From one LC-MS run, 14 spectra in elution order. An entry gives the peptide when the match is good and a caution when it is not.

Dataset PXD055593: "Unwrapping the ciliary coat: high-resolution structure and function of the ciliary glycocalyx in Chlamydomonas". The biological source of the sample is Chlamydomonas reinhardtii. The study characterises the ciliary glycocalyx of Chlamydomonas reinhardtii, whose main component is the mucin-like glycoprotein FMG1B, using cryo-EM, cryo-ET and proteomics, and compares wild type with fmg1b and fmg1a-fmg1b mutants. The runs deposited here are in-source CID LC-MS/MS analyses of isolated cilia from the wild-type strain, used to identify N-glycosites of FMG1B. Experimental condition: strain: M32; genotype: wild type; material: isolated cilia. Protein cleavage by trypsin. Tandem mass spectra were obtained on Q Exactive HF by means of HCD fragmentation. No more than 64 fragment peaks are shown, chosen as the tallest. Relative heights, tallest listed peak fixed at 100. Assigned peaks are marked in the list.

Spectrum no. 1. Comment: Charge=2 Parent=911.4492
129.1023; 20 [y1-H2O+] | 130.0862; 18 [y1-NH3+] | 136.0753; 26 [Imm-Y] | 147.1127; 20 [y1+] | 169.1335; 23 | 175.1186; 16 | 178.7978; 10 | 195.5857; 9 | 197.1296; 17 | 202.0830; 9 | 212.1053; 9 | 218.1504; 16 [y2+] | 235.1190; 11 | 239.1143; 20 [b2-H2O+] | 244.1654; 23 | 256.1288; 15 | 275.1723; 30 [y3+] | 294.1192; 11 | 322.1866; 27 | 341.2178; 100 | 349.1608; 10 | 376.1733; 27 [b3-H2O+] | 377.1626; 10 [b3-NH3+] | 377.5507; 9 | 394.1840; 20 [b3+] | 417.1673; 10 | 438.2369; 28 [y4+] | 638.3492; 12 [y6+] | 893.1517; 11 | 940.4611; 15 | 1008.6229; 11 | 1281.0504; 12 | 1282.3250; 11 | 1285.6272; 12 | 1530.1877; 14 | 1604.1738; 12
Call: QQHPVYQTSNSIYGAK isolated at M+1
Reliability: 60%
Alternative assignments: QQHPVYQTSN[Deamidated]SIYGAK (20%); QQHPVYQ[Deamidated]TSNSIYGAK (10%)
Protein match: Uncharacterized protein (CHLRE_12g485000v5, A8JHR6); Measured neutral mass: 1820.884 Da (M+1 peak)

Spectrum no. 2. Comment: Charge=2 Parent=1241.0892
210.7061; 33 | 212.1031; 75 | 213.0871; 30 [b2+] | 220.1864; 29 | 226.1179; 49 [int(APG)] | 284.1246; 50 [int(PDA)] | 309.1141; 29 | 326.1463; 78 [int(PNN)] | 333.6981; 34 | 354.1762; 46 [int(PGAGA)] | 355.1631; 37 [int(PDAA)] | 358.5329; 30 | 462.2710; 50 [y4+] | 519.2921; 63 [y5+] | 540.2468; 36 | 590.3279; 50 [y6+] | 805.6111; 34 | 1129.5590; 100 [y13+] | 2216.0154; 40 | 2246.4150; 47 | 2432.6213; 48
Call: DPNNPDAAAATAATAPGAGAADAGPAFK
Reliability: 60%
Alternative assignments: something else (40%)
Measured neutral mass: 2480.164 Da

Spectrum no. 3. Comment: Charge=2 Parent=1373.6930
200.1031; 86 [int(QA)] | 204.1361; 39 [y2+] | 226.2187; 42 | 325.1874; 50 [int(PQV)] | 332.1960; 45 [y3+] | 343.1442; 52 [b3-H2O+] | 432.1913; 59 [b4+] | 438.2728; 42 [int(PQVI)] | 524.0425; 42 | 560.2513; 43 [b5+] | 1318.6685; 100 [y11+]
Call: MTQAQLAQAIN[Deamidated]EKPQVIQEYEQGK
Reliability: 35%
Alternative assignments: MTQAQLAQAINEKPQVIQEYEQGK isolated at M+1 (10%); MTQAQLAQ[Deamidated]AINEKPQVIQEYEQGK (10%); something else (45%)
Measured neutral mass: 2745.371 Da

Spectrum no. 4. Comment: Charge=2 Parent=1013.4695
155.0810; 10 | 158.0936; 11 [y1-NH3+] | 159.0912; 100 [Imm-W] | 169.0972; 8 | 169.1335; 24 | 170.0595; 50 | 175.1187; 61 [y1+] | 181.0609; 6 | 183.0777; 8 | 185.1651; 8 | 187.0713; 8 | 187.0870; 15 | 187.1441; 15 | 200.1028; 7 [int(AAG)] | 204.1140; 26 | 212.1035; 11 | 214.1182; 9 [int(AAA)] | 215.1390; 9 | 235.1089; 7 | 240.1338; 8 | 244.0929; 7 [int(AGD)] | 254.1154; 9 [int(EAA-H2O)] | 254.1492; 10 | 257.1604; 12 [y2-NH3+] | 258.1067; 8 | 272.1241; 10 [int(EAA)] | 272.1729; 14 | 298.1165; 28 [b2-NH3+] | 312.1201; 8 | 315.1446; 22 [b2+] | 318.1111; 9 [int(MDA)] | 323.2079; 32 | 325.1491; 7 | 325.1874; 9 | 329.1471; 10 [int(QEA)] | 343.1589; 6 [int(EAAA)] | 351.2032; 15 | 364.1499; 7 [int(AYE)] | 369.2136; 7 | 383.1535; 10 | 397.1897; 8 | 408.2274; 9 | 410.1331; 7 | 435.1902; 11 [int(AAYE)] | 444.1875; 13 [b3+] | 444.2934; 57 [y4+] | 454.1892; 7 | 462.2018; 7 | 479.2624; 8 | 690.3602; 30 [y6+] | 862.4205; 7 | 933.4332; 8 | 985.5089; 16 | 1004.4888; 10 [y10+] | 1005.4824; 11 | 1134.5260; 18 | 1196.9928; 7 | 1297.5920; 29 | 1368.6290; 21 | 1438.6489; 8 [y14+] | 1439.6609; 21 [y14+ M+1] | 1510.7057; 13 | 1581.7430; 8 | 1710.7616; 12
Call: WQEAAAAYEAAGDMDAVVR isolated at M+2
Reliability: 99%
Alternative assignments: none in contention
Mods: none; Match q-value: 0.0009; Protein match: Intraflagellar transport protein 144 (IFT144, A9XPA7); Measured neutral mass: 2024.924 Da (M+2 peak)

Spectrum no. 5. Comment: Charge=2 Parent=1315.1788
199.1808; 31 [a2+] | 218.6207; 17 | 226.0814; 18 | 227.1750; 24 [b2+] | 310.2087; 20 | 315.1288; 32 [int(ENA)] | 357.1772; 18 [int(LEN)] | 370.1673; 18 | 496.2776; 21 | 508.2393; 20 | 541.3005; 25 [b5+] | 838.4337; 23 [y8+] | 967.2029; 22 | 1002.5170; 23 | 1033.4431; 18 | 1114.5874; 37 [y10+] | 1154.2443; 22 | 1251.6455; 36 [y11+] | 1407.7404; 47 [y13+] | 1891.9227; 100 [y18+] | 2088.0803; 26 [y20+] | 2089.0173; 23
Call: LLENAPVPSANDGVHLYGTSFATVR isolated at M+1
Reliability: 90%
Alternative assignments: none in contention
Mods: none; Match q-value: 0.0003; Protein match: adenylate kinase (CHLRE_12g519950v5, A0A2K3D425); Measured neutral mass: 2628.343 Da (M+1 peak)

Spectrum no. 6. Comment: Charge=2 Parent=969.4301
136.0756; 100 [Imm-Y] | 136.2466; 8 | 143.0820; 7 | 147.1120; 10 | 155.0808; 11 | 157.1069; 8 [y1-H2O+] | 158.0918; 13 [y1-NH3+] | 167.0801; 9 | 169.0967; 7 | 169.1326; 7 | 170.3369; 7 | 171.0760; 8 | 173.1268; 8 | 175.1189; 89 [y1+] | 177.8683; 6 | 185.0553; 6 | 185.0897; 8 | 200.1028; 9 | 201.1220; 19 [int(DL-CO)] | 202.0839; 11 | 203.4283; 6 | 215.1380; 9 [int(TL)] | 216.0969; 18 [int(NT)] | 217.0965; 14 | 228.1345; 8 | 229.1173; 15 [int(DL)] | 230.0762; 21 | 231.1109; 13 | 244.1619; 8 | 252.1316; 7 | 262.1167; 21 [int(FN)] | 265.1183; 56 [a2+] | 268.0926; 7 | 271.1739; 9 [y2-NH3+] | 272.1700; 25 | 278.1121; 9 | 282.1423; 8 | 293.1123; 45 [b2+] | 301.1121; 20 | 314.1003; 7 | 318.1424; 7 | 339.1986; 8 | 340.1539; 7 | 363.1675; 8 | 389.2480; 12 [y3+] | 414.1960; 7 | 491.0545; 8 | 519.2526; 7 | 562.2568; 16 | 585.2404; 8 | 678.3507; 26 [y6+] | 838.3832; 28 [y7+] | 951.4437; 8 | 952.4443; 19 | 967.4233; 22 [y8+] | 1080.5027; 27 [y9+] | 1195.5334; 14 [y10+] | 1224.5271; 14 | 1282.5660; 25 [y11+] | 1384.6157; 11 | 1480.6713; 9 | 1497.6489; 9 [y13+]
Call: YEFNTSDLEC[Carbamidomethyl]SAMTLR isolated at M+1
Reliability: 99%
Alternative assignments: none in contention
Mods: carbamidomethylation on C10; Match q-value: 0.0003; Protein match: AAA+ ATPase domain-containing protein (CHLRE_14g627576v5, A0A2K3CYE9); Measured neutral mass: 1936.846 Da (M+1 peak)

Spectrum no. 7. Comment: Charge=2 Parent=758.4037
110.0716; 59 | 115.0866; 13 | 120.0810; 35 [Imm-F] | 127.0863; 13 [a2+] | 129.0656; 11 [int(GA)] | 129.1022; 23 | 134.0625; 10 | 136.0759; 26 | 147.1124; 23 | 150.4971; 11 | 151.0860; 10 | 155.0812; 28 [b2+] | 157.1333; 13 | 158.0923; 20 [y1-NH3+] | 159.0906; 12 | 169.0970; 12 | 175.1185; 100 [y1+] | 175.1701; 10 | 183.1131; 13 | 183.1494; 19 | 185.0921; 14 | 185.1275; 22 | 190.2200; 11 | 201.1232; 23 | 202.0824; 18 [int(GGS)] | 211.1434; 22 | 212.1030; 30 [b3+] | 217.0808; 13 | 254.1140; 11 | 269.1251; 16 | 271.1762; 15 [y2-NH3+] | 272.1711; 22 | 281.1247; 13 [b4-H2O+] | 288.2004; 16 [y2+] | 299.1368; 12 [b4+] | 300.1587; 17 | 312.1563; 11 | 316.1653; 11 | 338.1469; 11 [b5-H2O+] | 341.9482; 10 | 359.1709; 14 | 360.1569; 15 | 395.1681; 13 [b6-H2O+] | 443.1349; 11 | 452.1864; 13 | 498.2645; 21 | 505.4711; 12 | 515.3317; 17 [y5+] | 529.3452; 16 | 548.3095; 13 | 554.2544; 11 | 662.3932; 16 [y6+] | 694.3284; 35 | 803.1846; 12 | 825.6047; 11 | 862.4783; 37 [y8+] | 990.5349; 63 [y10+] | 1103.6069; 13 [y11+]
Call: PGGSGGLGAAEFGAVLR
Reliability: 99%
Alternative assignments: none in contention
Mods: none; Precursor error: +5.7 ppm; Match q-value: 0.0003; Protein match: EF-hand domain-containing protein (CHLRE_17g735750v5, A0A2K3CRD3); Measured neutral mass: 1514.793 Da

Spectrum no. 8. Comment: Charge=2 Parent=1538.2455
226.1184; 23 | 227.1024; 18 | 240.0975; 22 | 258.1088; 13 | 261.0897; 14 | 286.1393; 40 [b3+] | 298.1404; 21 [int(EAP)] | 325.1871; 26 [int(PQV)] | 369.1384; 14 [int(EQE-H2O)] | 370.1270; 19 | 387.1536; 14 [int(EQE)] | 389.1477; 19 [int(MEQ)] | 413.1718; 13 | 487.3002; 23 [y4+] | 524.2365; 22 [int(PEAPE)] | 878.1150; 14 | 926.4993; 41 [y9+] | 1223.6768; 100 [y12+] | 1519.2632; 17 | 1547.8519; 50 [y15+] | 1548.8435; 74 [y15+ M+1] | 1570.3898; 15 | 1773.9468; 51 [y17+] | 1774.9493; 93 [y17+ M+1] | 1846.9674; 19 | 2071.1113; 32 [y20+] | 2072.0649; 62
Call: DGIMEQEEAPEAPEPQVPVTPGGVEQALR isolated at M+2
Reliability: 60%
Alternative assignments: DGIMEQEEAPEAPEPQ[Deamidated]VPVTPGGVEQALR isolated at M+1 (25%); DGIMEQ[Deamidated]EEAPEAPEPQVPVTPGGVEQALR isolated at M+1 (5%)
Protein match: MIR domain-containing protein (CHLRE_16g665450v5, A0A2K3CTW4); Measured neutral mass: 3074.476 Da (M+2 peak)

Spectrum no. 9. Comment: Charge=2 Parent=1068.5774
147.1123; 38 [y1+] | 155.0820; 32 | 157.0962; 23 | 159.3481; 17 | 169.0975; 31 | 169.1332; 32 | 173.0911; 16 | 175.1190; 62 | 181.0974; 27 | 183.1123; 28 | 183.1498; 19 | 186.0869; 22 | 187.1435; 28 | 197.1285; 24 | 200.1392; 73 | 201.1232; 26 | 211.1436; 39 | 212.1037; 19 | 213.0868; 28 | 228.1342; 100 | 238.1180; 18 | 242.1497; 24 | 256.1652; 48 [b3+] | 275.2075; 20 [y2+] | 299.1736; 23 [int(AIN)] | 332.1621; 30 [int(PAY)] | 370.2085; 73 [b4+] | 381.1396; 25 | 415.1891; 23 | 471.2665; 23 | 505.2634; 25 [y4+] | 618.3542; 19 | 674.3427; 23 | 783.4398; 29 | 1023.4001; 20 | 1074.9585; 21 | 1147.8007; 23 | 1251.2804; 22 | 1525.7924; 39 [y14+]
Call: AAINIQPAYLTGAYAIDDKK
Reliability: 90%
Alternative assignments: none in contention
Mods: none; Precursor error: +6.5 ppm; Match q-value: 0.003; Measured neutral mass: 2135.140 Da

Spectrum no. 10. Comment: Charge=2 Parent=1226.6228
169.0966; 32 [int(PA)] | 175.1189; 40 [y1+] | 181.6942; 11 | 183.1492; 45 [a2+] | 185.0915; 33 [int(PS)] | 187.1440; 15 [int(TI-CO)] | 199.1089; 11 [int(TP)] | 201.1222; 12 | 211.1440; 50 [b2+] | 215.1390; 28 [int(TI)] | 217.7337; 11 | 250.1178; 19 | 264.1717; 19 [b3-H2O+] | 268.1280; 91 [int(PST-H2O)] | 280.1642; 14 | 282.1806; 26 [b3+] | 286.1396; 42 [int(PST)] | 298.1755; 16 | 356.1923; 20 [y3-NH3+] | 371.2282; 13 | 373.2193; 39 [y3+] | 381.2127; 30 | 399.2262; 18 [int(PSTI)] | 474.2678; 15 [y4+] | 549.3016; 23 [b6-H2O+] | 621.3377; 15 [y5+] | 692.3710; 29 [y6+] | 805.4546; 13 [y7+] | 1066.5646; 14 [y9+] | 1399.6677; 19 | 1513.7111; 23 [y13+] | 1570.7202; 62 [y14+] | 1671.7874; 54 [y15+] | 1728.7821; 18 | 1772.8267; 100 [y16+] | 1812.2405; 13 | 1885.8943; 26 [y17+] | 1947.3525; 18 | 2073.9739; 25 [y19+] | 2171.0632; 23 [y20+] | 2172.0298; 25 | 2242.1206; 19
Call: LPAPSTITTGN[Deamidated]TC[Carbamidomethyl]ANFLAFTPTR
Reliability: 25%
Alternative assignments: LPAPSTITTGNTC[Carbamidomethyl]AN[Deamidated]FLAFTPTR (15%); something else (60%)
Measured neutral mass: 2451.231 Da

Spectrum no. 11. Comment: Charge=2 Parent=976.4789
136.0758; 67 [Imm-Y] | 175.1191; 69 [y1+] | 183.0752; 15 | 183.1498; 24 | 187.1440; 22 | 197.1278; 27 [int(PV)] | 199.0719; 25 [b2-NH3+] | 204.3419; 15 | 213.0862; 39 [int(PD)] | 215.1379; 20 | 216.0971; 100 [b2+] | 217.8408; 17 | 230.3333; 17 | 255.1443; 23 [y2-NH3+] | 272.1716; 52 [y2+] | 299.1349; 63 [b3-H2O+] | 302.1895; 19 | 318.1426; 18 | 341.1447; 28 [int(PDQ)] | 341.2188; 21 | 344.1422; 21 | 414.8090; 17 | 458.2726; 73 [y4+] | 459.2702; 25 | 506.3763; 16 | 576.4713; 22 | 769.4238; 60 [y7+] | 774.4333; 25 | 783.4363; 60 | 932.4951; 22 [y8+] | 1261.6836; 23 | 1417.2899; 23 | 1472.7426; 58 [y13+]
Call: SQTYPDQSLYPVDSVPR
Reliability: 90%
Alternative assignments: none in contention
Mods: none; Precursor error: +5.6 ppm; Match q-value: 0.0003; Measured neutral mass: 1950.943 Da

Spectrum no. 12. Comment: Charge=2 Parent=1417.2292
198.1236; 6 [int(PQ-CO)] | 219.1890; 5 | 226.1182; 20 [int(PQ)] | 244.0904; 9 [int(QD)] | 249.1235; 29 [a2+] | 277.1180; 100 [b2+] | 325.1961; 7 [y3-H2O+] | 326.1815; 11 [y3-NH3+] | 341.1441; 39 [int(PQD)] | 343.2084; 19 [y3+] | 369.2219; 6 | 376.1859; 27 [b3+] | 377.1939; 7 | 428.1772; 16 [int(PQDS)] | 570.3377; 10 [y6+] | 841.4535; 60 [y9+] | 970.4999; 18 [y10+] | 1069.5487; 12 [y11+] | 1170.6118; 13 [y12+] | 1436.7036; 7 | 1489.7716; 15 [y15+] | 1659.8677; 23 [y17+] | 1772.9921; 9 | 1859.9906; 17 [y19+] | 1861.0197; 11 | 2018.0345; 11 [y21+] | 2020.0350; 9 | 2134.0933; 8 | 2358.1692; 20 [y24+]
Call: FEVVPQDSASLGLATFTVEPSSGGIPAR isolated at M+1
Reliability: 90%
Alternative assignments: none in contention
Mods: none; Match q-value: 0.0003; Protein match: Uncharacterized protein (CHLRE_01g025400v5, A0A2K3E6E5); Measured neutral mass: 2832.444 Da (M+1 peak)

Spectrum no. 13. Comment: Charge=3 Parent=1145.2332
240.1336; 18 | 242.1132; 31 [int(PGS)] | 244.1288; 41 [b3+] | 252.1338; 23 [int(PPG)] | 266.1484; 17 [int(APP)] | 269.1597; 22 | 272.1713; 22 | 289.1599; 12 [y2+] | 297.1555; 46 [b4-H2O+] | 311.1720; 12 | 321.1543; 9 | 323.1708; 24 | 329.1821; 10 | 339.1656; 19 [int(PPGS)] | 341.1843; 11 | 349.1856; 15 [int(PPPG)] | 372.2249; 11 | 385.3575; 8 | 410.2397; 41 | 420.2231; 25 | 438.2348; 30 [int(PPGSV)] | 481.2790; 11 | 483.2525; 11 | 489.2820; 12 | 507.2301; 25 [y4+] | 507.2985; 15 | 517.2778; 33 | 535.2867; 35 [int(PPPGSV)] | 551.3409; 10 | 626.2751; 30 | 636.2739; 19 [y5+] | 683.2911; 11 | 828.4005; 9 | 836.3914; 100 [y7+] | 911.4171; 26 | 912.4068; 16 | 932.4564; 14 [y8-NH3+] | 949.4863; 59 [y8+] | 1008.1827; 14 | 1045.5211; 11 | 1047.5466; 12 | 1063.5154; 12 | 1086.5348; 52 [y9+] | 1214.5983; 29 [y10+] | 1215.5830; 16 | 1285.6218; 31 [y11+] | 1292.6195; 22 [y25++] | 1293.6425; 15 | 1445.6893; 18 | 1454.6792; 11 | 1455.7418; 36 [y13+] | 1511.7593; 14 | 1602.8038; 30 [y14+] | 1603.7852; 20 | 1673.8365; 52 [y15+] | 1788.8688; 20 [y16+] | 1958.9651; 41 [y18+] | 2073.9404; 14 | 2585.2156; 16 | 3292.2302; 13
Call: AATAPPPGSVPEGGGLDGLDAFGLAQHISLESMNR isolated at M+1
Reliability: 90%
Alternative assignments: none in contention
Mods: none; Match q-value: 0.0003; Protein match: Uncharacterized protein (CHLRE_17g718750v5, A0A2K3CQ70); Measured neutral mass: 3432.678 Da (M+1 peak)

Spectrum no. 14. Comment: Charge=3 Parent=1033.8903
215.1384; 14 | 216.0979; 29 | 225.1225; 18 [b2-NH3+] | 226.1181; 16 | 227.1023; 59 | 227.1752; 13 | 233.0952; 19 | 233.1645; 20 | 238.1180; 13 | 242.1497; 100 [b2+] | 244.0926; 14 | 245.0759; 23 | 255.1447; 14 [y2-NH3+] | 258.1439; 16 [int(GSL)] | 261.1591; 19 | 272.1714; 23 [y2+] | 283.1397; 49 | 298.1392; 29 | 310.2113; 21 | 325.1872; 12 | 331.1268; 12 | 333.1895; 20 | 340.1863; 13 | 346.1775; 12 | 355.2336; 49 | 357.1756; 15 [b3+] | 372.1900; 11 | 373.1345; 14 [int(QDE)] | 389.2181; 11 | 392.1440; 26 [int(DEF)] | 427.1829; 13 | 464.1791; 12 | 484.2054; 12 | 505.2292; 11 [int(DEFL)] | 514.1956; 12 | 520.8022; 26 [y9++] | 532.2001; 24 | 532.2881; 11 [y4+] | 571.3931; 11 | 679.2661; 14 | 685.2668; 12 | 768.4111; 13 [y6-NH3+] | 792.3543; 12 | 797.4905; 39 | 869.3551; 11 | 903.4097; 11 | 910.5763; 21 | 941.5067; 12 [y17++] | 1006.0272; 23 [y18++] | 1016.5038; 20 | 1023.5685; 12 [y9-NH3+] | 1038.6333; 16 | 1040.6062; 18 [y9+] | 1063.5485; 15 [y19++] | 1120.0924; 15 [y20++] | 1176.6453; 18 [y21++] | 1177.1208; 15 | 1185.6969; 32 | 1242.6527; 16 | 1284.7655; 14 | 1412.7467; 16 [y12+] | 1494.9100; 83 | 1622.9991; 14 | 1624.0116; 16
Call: LQDEFLLLDEGSLLVQEDAALPRPYPR isolated at M+2
Reliability: 90%
Alternative assignments: none in contention
Mods: none; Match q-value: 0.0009; Protein match: Central pair complex 1 (CPC1, Q6J4H1); Measured neutral mass: 3098.649 Da (M+2 peak)